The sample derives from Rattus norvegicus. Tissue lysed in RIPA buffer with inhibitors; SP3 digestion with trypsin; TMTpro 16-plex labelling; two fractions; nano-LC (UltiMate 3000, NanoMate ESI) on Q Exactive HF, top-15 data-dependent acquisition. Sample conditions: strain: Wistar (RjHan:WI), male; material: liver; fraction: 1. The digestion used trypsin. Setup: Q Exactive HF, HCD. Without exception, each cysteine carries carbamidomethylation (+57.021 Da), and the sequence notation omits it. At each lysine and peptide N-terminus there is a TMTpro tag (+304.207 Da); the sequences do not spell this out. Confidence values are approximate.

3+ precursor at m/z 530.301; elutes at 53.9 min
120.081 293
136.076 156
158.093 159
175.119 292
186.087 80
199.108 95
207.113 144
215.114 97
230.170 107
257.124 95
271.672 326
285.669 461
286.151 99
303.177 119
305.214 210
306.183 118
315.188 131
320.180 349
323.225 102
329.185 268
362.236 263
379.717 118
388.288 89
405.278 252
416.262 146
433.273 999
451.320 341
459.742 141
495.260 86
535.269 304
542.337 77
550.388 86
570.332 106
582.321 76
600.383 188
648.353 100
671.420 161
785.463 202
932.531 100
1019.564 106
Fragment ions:
175.119: y1
303.177: y3
416.262: y4
600.383: y6
671.420: y7
785.463: y8
932.531: y9
1019.564: y10
362.236: b1
433.273: b2
570.332: b3
285.669: b3 2+
329.185: b4 2+
459.742: b6 2+
495.260: b7 2+
158.093: y1-NH3
215.114: y2-NH3
286.151: y3-NH3
320.180: b4-H2O 2+
405.278: a2
542.337: a3
186.087: NA internal
257.124: NAA internal
120.081: F immonium
305.214: whole tag
Likeliest peptide: GAHSFNAALLAGR
Posterior probability: 0.99
Modifications: only the fixed ones; Share of listed intensity explained: 70%; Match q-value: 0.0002; Organism: Rattus norvegicus; Order not shown by the fragments: A8-L9, A11-G12